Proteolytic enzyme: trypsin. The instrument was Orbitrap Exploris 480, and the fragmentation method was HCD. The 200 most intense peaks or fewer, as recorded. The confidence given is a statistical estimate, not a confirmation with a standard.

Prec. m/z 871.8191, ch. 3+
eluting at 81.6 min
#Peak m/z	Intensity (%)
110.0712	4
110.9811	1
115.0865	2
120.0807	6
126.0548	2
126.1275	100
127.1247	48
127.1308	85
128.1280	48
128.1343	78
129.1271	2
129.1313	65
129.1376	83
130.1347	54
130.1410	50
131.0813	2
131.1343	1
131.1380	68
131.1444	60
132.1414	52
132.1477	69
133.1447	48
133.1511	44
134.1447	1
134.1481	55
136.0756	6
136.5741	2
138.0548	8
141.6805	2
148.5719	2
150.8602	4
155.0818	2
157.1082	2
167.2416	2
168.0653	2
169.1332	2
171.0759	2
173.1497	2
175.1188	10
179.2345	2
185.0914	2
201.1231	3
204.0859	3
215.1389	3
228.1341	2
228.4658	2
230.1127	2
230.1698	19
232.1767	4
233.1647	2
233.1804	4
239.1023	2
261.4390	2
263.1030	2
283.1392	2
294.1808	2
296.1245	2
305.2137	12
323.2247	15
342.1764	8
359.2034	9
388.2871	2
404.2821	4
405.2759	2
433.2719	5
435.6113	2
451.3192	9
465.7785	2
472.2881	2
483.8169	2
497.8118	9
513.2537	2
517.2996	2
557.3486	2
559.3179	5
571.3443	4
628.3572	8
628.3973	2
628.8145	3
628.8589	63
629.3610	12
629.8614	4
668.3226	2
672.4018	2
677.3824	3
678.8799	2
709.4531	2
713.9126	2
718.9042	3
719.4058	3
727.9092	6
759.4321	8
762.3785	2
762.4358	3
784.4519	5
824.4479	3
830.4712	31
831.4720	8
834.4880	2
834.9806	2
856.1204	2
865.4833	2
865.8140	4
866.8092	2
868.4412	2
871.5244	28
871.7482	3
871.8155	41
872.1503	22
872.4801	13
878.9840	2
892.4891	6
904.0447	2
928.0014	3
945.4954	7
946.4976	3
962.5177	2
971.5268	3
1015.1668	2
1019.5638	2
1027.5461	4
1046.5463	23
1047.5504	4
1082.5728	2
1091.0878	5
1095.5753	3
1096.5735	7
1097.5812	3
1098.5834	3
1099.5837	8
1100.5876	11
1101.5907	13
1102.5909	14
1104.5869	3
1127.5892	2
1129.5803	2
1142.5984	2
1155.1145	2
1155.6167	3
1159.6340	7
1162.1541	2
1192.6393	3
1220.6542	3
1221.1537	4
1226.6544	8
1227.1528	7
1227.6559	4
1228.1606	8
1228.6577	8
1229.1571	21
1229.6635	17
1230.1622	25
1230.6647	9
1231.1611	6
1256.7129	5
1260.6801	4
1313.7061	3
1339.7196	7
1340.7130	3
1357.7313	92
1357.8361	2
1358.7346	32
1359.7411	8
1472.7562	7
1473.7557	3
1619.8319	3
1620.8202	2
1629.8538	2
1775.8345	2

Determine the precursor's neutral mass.
Taking the proton mass 1.00728 off the m/z and then multiplying by 3 gives 2612.435 Da.

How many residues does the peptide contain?
18 residues.

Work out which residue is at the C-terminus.
Arginine, R.

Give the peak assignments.
y1	175.1188
y3	359.2034
y4	472.2881
y5	559.3179
y6	672.4018
y7	759.4321
y8	830.4712
y9	945.4954
y10	1046.5463
y11	1159.6340
y12	1260.6801
y13	1357.7313
y14	1472.7562
y15	1619.8319
y17^2	1091.0878
b1	433.2719
b3^2	497.8118
b4^2	571.3443
b5	1256.7129
b5^2	628.8589
b6^2	677.3824
b7^2	727.9092
b8^2	784.4519
b9^2	834.9806
b10^2	892.4891
b11^2	928.0014
b12^2	971.5268
y1-H2O	157.1082
y3-NH3	342.1764
y4-NH3^2	228.1341
y11-NH3	1142.5984
y13-H2O	1339.7196
y17-NH3^2	1082.5728
b7-H2O^2	718.9042
b12-H2O^2	962.5177
a1	405.2759
p-H2O^3	865.8140
p^3	871.8155
int PS	185.0914
int SL	201.1231
int TI	215.1389
int FD	263.1030
int K(tmtpro)EFD	824.4479
imm. F	120.0807
tag ion	305.2137
tag reporter	126.1275
tag reporter	127.1247
tag reporter	127.1308
tag reporter	128.1280
tag reporter	128.1343
tag reporter	129.1271
tag reporter	129.1313
tag reporter	129.1376
tag reporter	130.1347
tag reporter	130.1410
tag reporter	131.1343
tag reporter	131.1380
tag reporter	131.1444
tag reporter	132.1414
tag reporter	132.1477
tag reporter	133.1447
tag reporter	133.1511
tag reporter	134.1447
tag reporter	134.1481
b5^2 iso1	629.3610
b5^2 iso2	629.8614
b7-H2O^2 iso1	719.4058
y8 iso1	831.4720
p^3 iso1	872.1503
p^3 iso2	872.4801
y9 iso1	946.4976
y10 iso1	1047.5504
y13-H2O iso1	1340.7130
y13 iso1	1358.7346
y13 iso2	1359.7411
y14 iso1	1473.7557

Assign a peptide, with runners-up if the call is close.
(tmtpro)-QK(tmtpro)EFDPTITDASLSLPSR
How sure: 99%
Lower-ranked matches: none close

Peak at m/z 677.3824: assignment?
m/z 677.3824 is labelled b6^2, which refers to the first 6 residues (QKEFDP), charge 2+.

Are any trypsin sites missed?
Missed after K2; count 1.

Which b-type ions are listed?
b1, b3, b4, b5, b6, b7, b8, b9, b10, b11 and b12.